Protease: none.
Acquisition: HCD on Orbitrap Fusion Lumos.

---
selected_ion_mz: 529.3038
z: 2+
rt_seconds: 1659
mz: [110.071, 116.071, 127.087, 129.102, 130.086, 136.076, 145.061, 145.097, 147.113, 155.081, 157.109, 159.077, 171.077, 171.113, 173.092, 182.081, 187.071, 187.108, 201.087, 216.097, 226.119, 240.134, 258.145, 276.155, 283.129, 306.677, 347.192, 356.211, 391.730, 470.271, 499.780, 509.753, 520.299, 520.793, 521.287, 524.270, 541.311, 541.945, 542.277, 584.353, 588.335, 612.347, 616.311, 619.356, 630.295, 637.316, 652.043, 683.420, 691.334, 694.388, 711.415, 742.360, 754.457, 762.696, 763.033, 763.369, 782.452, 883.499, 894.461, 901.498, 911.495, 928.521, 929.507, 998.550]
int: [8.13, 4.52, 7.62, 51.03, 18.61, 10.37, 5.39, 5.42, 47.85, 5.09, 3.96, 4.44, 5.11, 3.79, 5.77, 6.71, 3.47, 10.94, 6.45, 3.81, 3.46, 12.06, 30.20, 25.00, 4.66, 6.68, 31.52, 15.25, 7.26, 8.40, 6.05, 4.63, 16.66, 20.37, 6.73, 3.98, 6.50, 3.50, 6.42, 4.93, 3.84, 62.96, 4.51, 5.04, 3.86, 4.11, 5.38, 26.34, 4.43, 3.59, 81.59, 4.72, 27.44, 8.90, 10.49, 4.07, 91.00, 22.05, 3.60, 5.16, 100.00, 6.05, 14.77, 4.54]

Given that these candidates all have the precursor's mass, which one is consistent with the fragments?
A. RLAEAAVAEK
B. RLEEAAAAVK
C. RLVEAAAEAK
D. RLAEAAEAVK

Selected: A, RLAEAAVAEK. Counting the matched b and y ions gives 14 for A, 3 for B, 6 for C and 8 for D.

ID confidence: 0.99
Annotation: 911.495 is b9, 782.452 is b8, 711.415 is b7, 612.347 is b6, 129.102 is y1-H2O, 147.113 is y1, 347.192 is y3, 258.145 is y2-H2O, 754.457 is a8, 683.420 is a7, 276.155 is y2, 883.499 is a9, 520.793 is p-NH3^2, 130.086 is y1-NH3, 520.299 is p-H2O^2, 356.211 is b7^2, 470.271 is b4, 391.730 is b8^2, 306.677 is b6^2, 541.311 is b5, 201.087 is int. AE, 173.092 is int. AE-CO, 901.498 is y9, 584.353 is a6, 588.335 is y6, 171.113 is int. AV, 894.461 is b9-NH3, 694.388 is b7-NH3